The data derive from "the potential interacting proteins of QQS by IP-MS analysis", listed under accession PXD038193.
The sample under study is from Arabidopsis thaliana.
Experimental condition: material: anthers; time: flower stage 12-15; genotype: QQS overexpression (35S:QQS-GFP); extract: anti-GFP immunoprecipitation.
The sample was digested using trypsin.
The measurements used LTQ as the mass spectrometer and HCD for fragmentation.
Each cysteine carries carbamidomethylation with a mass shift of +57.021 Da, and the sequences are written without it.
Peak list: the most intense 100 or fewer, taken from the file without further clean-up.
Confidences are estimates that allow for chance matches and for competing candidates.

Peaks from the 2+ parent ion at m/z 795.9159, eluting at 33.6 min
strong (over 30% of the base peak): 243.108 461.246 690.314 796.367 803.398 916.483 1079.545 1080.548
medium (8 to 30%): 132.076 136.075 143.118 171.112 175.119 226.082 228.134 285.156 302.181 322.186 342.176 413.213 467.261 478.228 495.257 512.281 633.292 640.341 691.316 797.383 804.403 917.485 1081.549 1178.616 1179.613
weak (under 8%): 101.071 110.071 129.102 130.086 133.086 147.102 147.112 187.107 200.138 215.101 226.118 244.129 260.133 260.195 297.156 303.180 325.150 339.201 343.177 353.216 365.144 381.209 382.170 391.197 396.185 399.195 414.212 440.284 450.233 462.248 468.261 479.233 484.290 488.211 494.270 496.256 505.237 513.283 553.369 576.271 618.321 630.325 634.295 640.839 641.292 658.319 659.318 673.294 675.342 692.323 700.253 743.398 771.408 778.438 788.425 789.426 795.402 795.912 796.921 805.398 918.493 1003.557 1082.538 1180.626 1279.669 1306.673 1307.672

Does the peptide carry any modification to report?
None to report.

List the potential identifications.
  GINQVYIIGGDGTQR (0.99)

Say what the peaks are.
m/z 175.12: y1
m/z 303.18: y2
m/z 461.25: y4
m/z 576.27: y5
m/z 633.29: y6
m/z 690.31: y7
m/z 803.40: y8
m/z 916.48: y9
m/z 1079.55: y10
m/z 1178.62: y11
m/z 1306.67: y12
m/z 171.11: b2
m/z 285.16: b3
m/z 413.21: b4
m/z 512.28: b5
m/z 675.34: b6
m/z 788.43: b7
m/z 673.29: y7-NH3
m/z 450.23: y9-NH3^2+
m/z 396.19: b4-NH3
m/z 494.27: b5-H2O
m/z 495.26: b5-NH3
m/z 658.32: b6-NH3
m/z 771.41: b7-NH3
m/z 143.12: a2
m/z 484.29: a5
m/z 795.91: parent^2+
m/z 200.14: internal-IN-CO
m/z 228.13: internal-IN
m/z 243.11: internal-NQ
m/z 342.18: internal-NQV
m/z 391.20: internal-QVY
m/z 505.24: internal-NQVY
m/z 101.07: immonium Q
m/z 136.08: immonium Y
m/z 343.18: internal-NQV 13C
m/z 462.25: y4 13C
m/z 496.26: b5-NH3 13C
m/z 513.28: b5 13C
m/z 634.30: y6 13C
m/z 659.32: b6-NH3 13C
m/z 691.32: y7 13C
m/z 692.32: y7 13C2
m/z 789.43: b7 13C
m/z 804.40: y8 13C
m/z 917.49: y9 13C
m/z 918.49: y9 13C2
m/z 1080.55: y10 13C
m/z 1081.55: y10 13C2
m/z 1179.61: y11 13C
m/z 1180.63: y11 13C2
m/z 1307.67: y12 13C

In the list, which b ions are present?
b2, b3, b4, b5, b6 and b7.

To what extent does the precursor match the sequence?
Compared with the calculated m/z (795.9154), the error amounts to +0.7 ppm.

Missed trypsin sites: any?
None.